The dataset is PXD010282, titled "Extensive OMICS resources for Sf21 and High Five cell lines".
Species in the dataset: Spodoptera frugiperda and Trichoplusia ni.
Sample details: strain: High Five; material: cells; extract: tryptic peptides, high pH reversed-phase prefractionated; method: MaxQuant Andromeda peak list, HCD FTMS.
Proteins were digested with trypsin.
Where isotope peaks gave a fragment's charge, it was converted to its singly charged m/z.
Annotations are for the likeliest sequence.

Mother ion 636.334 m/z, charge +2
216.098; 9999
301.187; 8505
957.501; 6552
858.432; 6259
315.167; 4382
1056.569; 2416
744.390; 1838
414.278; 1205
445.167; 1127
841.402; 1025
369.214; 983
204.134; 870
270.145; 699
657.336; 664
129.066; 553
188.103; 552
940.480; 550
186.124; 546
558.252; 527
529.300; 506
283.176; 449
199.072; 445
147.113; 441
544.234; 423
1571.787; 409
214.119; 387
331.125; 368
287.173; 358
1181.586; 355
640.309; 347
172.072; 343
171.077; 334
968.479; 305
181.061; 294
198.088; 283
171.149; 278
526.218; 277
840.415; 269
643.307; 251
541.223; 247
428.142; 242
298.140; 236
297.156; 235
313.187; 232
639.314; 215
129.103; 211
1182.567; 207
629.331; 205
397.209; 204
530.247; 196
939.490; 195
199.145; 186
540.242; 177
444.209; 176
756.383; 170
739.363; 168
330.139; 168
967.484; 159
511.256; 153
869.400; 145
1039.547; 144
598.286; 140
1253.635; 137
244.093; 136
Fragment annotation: y1 = 147.113 | y2 = 204.134 | y3 = 301.187 | y5 = 529.300 | y7 = 744.390 | y8 = 858.432 | y9 = 957.501 | y10 = 1056.569 | b2 = 216.098 | b3 = 315.167 | y1-H2O = 129.103 | y2-H2O = 186.124 | y3-H2O = 283.176 | y8-H2O = 840.415 | y8-NH3 = 841.402 | y9-H2O = 939.490 | y9-NH3 = 940.480 | y10-NH3 = 1039.547 | b2-H2O = 198.088 | b2-NH3 = 199.072 | b3-H2O = 297.156 | b3-NH3 = 298.140 | b4-NH3 = 397.209 | b5-NH3 = 511.256 | b6-NH3 = 598.286 | a2 = 188.103 | a3 = 287.173 | internal-VV-CO = 171.149 | internal-VV = 199.145 | internal-NV = 214.119 | internal-QD = 244.093 | internal-NVV = 313.187 | internal-NSQ = 330.139 | internal-SQD = 331.125 | internal-SQDL = 444.209 | internal-NSQD = 445.167
Match: TNVVNSQDLPGK [99%]
Mods: none; Monoisotopic mass: 1270.6517 Da; Explained intensity: 83%; Bonds covered: 8 of 11; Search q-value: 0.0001; Taxon: Trichoplusia ni; Order not fixed by the main ion series: T1-N2, S6-Q7, D8-L9